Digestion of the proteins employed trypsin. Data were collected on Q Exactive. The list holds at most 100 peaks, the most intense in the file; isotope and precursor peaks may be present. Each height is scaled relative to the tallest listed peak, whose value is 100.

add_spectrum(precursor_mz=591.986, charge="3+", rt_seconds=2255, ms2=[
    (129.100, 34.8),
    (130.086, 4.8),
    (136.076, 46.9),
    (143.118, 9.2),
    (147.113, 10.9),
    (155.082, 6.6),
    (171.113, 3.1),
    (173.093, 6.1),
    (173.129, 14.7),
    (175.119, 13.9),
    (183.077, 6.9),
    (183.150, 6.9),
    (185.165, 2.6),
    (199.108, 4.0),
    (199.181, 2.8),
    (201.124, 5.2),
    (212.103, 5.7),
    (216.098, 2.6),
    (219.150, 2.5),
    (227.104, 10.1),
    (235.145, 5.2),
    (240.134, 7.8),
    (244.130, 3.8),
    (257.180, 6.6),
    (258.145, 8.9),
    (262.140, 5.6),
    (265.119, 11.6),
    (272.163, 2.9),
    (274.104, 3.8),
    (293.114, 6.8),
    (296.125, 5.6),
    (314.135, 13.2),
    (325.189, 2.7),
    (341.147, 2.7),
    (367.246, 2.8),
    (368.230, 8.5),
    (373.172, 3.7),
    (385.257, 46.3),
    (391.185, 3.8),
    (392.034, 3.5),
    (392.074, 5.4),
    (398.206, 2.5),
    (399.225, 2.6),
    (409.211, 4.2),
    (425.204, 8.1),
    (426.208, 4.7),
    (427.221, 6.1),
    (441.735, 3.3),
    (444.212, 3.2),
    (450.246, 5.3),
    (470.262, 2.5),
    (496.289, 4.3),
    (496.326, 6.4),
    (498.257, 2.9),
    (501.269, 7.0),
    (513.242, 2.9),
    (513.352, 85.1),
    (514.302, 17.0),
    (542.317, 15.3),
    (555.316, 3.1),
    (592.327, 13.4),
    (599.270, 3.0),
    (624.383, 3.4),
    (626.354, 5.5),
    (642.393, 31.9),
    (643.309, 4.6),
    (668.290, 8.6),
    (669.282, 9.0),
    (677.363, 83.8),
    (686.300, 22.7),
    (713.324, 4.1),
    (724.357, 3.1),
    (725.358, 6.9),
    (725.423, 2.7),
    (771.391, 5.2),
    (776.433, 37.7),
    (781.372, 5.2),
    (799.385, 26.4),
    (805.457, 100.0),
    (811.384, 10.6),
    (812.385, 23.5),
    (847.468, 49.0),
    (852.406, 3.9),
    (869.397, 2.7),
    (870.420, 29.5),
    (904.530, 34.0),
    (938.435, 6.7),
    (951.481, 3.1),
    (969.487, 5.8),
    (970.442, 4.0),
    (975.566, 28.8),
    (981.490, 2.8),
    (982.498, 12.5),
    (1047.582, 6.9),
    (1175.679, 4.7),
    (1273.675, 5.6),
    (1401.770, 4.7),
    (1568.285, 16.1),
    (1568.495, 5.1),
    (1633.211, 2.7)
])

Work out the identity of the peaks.
y1 at 147.113 | y4 at 513.352 | y4++ at 257.180 | y5 at 642.393 | y6 at 805.457 | y7 at 904.530 | y8 at 975.566 | y10 at 1175.679 | y12 at 1401.770 | b3 at 373.172 | b5 at 599.270 | b6 at 686.300 | b7 at 799.385 | b8 at 870.420 | b9 at 969.487 | y1-NH3 at 130.086 | y4-NH3 at 496.326 | y5-H2O at 624.383 | b4-NH3++ at 227.104 | b6-H2O at 668.290 | b6-NH3 at 669.282 | b7-H2O at 781.372 | b7-H2O++ at 391.185 | b8-H2O at 852.406 | b9-H2O at 951.481 | a7 at 771.391 | int(AV-CO) at 143.118 | int(AV) at 171.113 | int(SI-CO) at 173.129 | int(SI) at 201.124 | int(EK-H2O) at 240.134 | int(EK) at 258.145 | int(YE-CO) at 265.119 | int(SIA) at 272.163 | int(YE) at 293.114 | int(PES-H2O) at 296.125 | int(PES) at 314.135 | int(PIR) at 367.246 | int(PESI) at 427.221 | int(EPIR) at 496.289 | int(PESIA) at 498.257 | imm Y at 136.076

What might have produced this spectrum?
1. DEKPESIAVYEPIRK 99%
Likely also present: EAGLSGEIYDK, charge 2, m/z 591.29; its peaks: y2 at 262.140 | y3 at 425.204 | y6 at 724.357 | y7 at 811.384 | y9 at 981.490